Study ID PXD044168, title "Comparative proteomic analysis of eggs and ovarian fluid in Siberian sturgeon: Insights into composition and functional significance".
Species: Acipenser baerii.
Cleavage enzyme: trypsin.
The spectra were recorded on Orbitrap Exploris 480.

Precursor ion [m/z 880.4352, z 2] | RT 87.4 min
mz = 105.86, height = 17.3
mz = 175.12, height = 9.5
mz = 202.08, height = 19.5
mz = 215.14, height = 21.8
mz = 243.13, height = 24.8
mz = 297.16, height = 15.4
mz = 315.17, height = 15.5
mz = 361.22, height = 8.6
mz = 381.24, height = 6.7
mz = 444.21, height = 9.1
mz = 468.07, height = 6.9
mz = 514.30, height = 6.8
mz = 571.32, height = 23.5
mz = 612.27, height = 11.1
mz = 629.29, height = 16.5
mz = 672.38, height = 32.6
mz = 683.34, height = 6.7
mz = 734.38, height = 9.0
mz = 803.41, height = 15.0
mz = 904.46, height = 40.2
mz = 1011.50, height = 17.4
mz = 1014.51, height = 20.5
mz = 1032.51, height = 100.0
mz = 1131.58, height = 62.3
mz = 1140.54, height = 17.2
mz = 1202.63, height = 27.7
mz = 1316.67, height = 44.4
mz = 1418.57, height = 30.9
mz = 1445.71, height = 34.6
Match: NSIENAVQTMTGPLER
Confidence: 99%
Alternative assignments: -
Mods: none
Theoretical neutral mass: 1758.8570 Da
Precursor mass error: -0.7 ppm
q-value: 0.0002
Labelled peaks:
- 175.12: y1
- 202.08: b2
- 215.14: int(IE-CO)
- 243.13: int(IE)
- 297.16: b3-H2O
- 315.17: b3
- 444.21: b4
- 514.30: y4
- 571.32: y5
- 612.27: b6-NH3
- 629.29: b6
- 672.38: y6
- 803.41: y7
- 904.46: y8
- 1014.51: y9-H2O
- 1032.51: y9
- 1131.58: y10
- 1202.63: y11
- 1316.67: y12
- 1445.71: y13